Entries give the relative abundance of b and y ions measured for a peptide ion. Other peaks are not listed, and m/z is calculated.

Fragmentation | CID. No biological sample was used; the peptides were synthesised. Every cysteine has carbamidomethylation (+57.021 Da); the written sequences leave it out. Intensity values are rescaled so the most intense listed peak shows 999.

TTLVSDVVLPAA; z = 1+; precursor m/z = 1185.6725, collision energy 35
-----
371.229; 5 <y4>,
415.255; 9 <b4>,
470.297; 3 <y5>,
502.287; 3 <b5>,
569.366; 8 <y6>,
617.314; 14 <b6>,
684.393; 10 <y7>,
716.383; 86 <b7>,
771.425; 11 <y8>,
815.451; 251 <b8>,
870.493; 3 <y9>,
928.535; 999 <b9>,
983.577; 20 <y10>,
1025.588; 35 <b10>,
1084.625; 1 <y11>,
1096.625; 148 <b11>
-----

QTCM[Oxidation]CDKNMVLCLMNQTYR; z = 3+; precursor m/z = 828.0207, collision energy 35
-----
284.148; 24 <y4²⁺>,
338.182; 157 <y2>,
341.169; 73 <y5²⁺>,
390.144; 54 <b3>,
439.230; 232 <y3>,
463.232; 82 <y7²⁺>,
527.691; 117 <b8²⁺>,
537.180; 157 <b4>,
543.247; 270 <y8²⁺>,
567.289; 164 <y4>,
593.211; 195 <b9²⁺>,
642.746; 353 <b10²⁺>,
649.323; 287 <y10²⁺>,
681.331; 872 <y5>,
697.210; 353 <b5>,
699.288; 571 <b11²⁺>,
771.865; 831 <y12²⁺>,
779.303; 548 <b12²⁺>,
812.237; 999 <b6>,
812.372; 999 <y6>,
835.845; 165 <b13²⁺>,
835.912; 165 <y13²⁺>,
893.426; 199 <y14²⁺>,
901.365; 357 <b14²⁺>,
925.456; 538 <y7>,
940.332; 158 <b7>,
958.387; 296 <b15²⁺>,
973.441; 283 <y15²⁺>,
1022.416; 520 <b16²⁺>,
1046.959; 283 <y16²⁺>,
1054.375; 288 <b8>,
1072.940; 491 <b17²⁺>,
1085.487; 521 <y8>,
1126.974; 222 <y17²⁺>,
1177.498; 197 <y18²⁺>,
1185.416; 202 <b9>,
1198.571; 464 <y9>,
1284.484; 81 <b10>,
1297.639; 103 <y10>,
1397.568; 97 <b11>,
1428.680; 29 <y11>,
1542.723; 4 <y12>,
1557.599; 25 <b12>
-----

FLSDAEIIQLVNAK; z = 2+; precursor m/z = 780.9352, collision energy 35
-----
218.150; 4 <y2>,
261.160; 87 <b2>,
332.193; 721 <y3>,
348.192; 59 <b3>,
393.248; 10 <y7²⁺>,
431.261; 440 <y4>,
463.219; 110 <b4>,
514.311; 19 <y9²⁺>,
534.256; 151 <b5>,
544.345; 537 <y5>,
607.343; 18 <y11²⁺>,
650.859; 66 <y12²⁺>,
663.298; 392 <b6>,
672.404; 918 <y6>,
707.401; 73 <y13²⁺>,
776.383; 3 <b7>,
785.488; 55 <y7>,
889.467; 497 <b8>,
898.572; 644 <y8>,
1017.525; 319 <b9>,
1027.615; 559 <y9>,
1098.652; 218 <y10>,
1130.609; 419 <b10>,
1213.679; 183 <y11>,
1229.678; 999 <b11>,
1300.711; 599 <y12>,
1343.721; 145 <b12>,
1413.795; 35 <y13>,
1414.758; 220 <b13>
-----

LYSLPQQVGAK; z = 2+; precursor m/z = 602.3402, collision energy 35
-----
218.150; 4 <y2>,
275.171; 32 <y3>,
277.155; 170 <b2>,
364.187; 239 <b3>,
364.208; 239 <y7²⁺>,
374.240; 27 <y4>,
420.751; 21 <y8²⁺>,
464.267; 60 <y9²⁺>,
477.271; 98 <b4>,
502.298; 16 <y5>,
545.798; 54 <y10²⁺>,
574.324; 9 <b5>,
630.357; 16 <y6>,
702.382; 11 <b6>,
727.410; 999 <y7>,
830.441; 16 <b7>,
840.494; 163 <y8>,
927.526; 704 <y9>,
929.509; 51 <b8>,
986.531; 8 <b9>,
1057.568; 26 <b10>,
1090.589; 11 <y10>
-----

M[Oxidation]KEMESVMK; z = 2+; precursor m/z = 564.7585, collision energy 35
-----
276.138; 175 <b2>,
278.153; 175 <y2>,
297.152; 3 <y5²⁺>,
333.135; 5 <b5²⁺>,
362.672; 1 <y6²⁺>,
376.651; 4 <b6²⁺>,
377.222; 37 <y3>,
405.180; 174 <b3>,
426.186; 11 <b7²⁺>,
427.193; 13 <y7²⁺>,
464.254; 330 <y4>,
491.241; 78 <y8²⁺>,
491.706; 78 <b8²⁺>,
536.221; 64 <b4>,
593.296; 160 <y5>,
665.263; 132 <b5>,
724.337; 642 <y6>,
752.295; 39 <b6>,
851.364; 189 <b7>,
853.379; 999 <y7>,
981.474; 71 <y8>,
982.404; 199 <b8>
-----

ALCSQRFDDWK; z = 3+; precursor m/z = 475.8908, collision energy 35
-----
147.113; 7 <y1>,
167.100; 1 <y2²⁺>,
185.128; 72 <b2>,
282.127; 4 <y4²⁺>,
333.192; 172 <y2>,
345.159; 38 <b3>,
355.661; 1 <y5²⁺>,
358.679; 8 <b6²⁺>,
432.191; 13 <b4>,
432.213; 13 <b7²⁺>,
433.711; 17 <y6²⁺>,
448.219; 19 <y3>,
497.741; 7 <y7²⁺>,
541.257; 153 <y8²⁺>,
547.240; 140 <b9²⁺>,
560.250; 7 <b5>,
563.246; 9 <y4>,
621.272; 999 <y9²⁺>,
640.280; 8 <b10²⁺>,
677.814; 25 <y10²⁺>,
710.314; 11 <y5>,
716.351; 14 <b6>,
863.419; 1 <b7>,
866.416; 1 <y6>
-----

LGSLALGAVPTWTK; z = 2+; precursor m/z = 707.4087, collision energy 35
-----
248.160; 23 <y2>,
258.145; 21 <b3>,
371.229; 26 <b4>,
430.237; 4 <y8²⁺>,
434.240; 21 <y3>,
442.266; 125 <b5>,
486.779; 4 <y9²⁺>,
522.298; 5 <y10²⁺>,
535.287; 22 <y4>,
555.350; 240 <b6>,
578.840; 18 <y11²⁺>,
612.372; 55 <b7>,
622.356; 36 <y12²⁺>,
632.340; 751 <y5>,
650.867; 28 <y13²⁺>,
683.409; 114 <b8>,
731.409; 268 <y6>,
782.477; 331 <b9>,
802.446; 155 <y7>,
859.467; 999 <y8>,
879.530; 10 <b10>,
972.551; 422 <y9>,
980.578; 16 <b11>,
1043.588; 314 <y10>,
1156.672; 5 <y11>,
1166.657; 57 <b12>,
1243.704; 5 <y12>,
1267.704; 25 <b13>,
1300.726; 4 <y13>
-----

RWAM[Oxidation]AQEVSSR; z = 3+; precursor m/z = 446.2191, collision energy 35
-----
172.097; 15 <b2²⁺>,
175.095; 85 <y3²⁺>,
175.119; 85 <y1>,
224.629; 75 <y4²⁺>,
262.151; 148 <y2>,
281.134; 257 <b4²⁺>,
289.151; 153 <y5²⁺>,
316.652; 276 <b5²⁺>,
343.188; 53 <b2>,
349.183; 999 <y3>,
353.180; 88 <y6²⁺>,
380.682; 813 <b6²⁺>,
388.698; 159 <y7²⁺>,
414.225; 184 <b3>,
448.251; 14 <y4>,
462.216; 62 <y8²⁺>,
494.737; 692 <b8²⁺>,
538.253; 124 <b9²⁺>,
561.260; 390 <b4>,
577.294; 987 <y5>,
581.769; 70 <b10²⁺>,
590.774; 306 <y10²⁺>,
632.297; 255 <b5>,
705.353; 103 <y6>,
760.356; 175 <b6>,
776.390; 30 <y7>,
889.398; 90 <b7>
-----

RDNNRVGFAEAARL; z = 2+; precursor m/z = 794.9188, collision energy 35
-----
272.135; 33 <b2>,
288.203; 9 <y2>,
359.240; 10 <y3>,
386.178; 18 <b3>,
389.216; 4 <y7²⁺>,
430.277; 59 <y4>,
467.261; 13 <y9²⁺>,
480.244; 4 <b8²⁺>,
500.221; 28 <b4>,
545.312; 3 <y10²⁺>,
559.320; 14 <y5>,
580.284; 13 <b10²⁺>,
602.333; 10 <y11²⁺>,
615.802; 25 <b11²⁺>,
630.357; 25 <y6>,
651.321; 38 <b12²⁺>,
656.322; 45 <b5>,
659.355; 64 <y12²⁺>,
716.868; 199 <y13²⁺>,
729.371; 999 <b13²⁺>,
755.391; 44 <b6>,
777.425; 949 <y7>,
812.412; 3 <b7>,
834.447; 14 <y8>,
933.515; 22 <y9>,
959.481; 5 <b8>,
1030.518; 8 <b9>,
1089.616; 47 <y10>,
1159.560; 15 <b10>,
1203.659; 46 <y11>,
1230.597; 4 <b11>,
1301.635; 37 <b12>,
1317.702; 50 <y12>,
1432.729; 5 <y13>
-----

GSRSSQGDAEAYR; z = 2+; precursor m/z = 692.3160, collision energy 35
-----
301.162; 21 <b3>,
302.146; 16 <b6²⁺>,
338.182; 36 <y2>,
388.194; 29 <b4>,
391.177; 11 <y7²⁺>,
409.219; 287 <y3>,
475.226; 8 <b5>,
488.210; 6 <b10²⁺>,
523.729; 31 <b11²⁺>,
538.262; 40 <y4>,
542.239; 33 <y10²⁺>,
603.284; 56 <b6>,
605.260; 18 <b12²⁺>,
609.299; 999 <y5>,
620.289; 7 <y11²⁺>,
660.306; 195 <b7>,
663.805; 111 <y12²⁺>,
724.326; 31 <y6>,
775.333; 854 <b8>,
781.348; 125 <y7>,
846.370; 26 <b9>,
909.406; 64 <y8>,
975.413; 227 <b10>,
996.438; 116 <y9>,
1046.450; 87 <b11>,
1083.470; 156 <y10>,
1209.513; 162 <b12>
-----

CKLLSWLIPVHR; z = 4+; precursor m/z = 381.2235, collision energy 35
-----
137.754; 1 <y3³⁺>,
145.070; 1 <b2²⁺>,
170.105; 16 <y4³⁺>,
175.119; 34 <y1>,
206.127; 8 <y3²⁺>,
245.494; 226 <y6³⁺>,
254.653; 714 <y4²⁺>,
258.154; 66 <b4²⁺>,
289.133; 58 <b2>,
301.670; 653 <b5²⁺>,
307.520; 638 <y7³⁺>,
311.195; 536 <y5²⁺>,
312.178; 209 <y2>,
336.531; 471 <y8³⁺>,
367.737; 999 <y6²⁺>,
394.710; 336 <b6²⁺>,
402.217; 62 <b3>,
411.246; 59 <y3>,
449.925; 9 <b11³⁺>,
451.252; 163 <b7²⁺>,
454.619; 37 <y11³⁺>,
460.777; 857 <y7²⁺>,
504.293; 367 <y8²⁺>,
508.299; 933 <y4>,
515.301; 349 <b4>,
556.320; 47 <b9²⁺>,
602.333; 180 <b5>,
617.377; 6 <y10²⁺>,
621.383; 97 <y5>,
681.424; 3 <y11²⁺>,
734.467; 22 <y6>,
788.412; 69 <b6>,
901.496; 12 <b7>
-----

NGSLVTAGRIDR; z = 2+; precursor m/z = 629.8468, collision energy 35
-----
259.104; 52 <b3>,
290.146; 21 <y2>,
344.198; 35 <y6²⁺>,
372.188; 47 <b4>,
394.722; 55 <y7²⁺>,
403.230; 55 <y3>,
444.257; 72 <y8²⁺>,
471.256; 26 <b5>,
485.277; 15 <b10²⁺>,
500.799; 67 <y9²⁺>,
544.315; 150 <y10²⁺>,
559.331; 13 <y4>,
572.304; 12 <b6>,
616.353; 44 <y5>,
643.341; 13 <b7>,
687.390; 21 <y6>,
700.362; 12 <b8>,
788.437; 89 <y7>,
856.464; 78 <b9>,
887.506; 38 <y8>,
969.548; 45 <b10>,
1000.590; 6 <y9>,
1084.575; 999 <b11>,
1087.622; 6 <y10>,
1144.643; 1 <y11>
-----